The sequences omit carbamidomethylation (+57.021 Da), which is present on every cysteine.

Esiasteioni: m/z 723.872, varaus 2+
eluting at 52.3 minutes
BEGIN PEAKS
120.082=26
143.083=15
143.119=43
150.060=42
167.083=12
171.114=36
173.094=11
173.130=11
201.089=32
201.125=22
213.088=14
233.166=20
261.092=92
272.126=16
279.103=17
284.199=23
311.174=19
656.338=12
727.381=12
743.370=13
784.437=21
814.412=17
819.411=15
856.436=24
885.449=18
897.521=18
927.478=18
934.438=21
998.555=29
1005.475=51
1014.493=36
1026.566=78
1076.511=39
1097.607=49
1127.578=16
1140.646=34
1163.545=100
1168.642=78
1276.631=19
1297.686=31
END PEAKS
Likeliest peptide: GIISAADRLEAAEM - very high
Modifications: none | Elemental formula: C60H103N17O22S | Calculated monoisotopic mass: 1445.7184 Da | Bond coverage: 12 of 13 | From protein: Uridine 5'-monophosphate synthase (UMPS, P11172) | Protein positions: 452-465 | Neutral mass: 1445.729 Da | Order not fixed by the main ion series: G1-I2
Fragment annotation:
| m/z | ion |
|---|---|
| 150.060 | y1 +M |
| 279.103 | y2 +E |
| 819.411 | y7 |
| 934.438 | y8 +D |
| 1005.475 | y9 +A |
| 1076.511 | y10 +A |
| 1163.545 | y11 +S |
| 1276.631 | y12 +I |
| 171.114 | b2 +GI |
| 284.199 | b3 +I |
| 784.437 | b8 |
| 897.521 | b9 +L |
| 1026.566 | b10 +E |
| 1097.607 | b11 +A |
| 1168.642 | b12 +A |
| 1297.686 | b13 +E |
| 261.092 | y2-18 |
| 143.119 | a2 |
| 1140.646 | a12 |
| 143.083 | AA internal |
| 173.094 | EA-28 internal |
| 173.130 | IS-28 internal |
| 201.089 | EA internal |
| 201.125 | IS internal |
| 272.126 | EAA internal |

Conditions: The sample is from Homo sapiens. Which fragmentation method? HCD.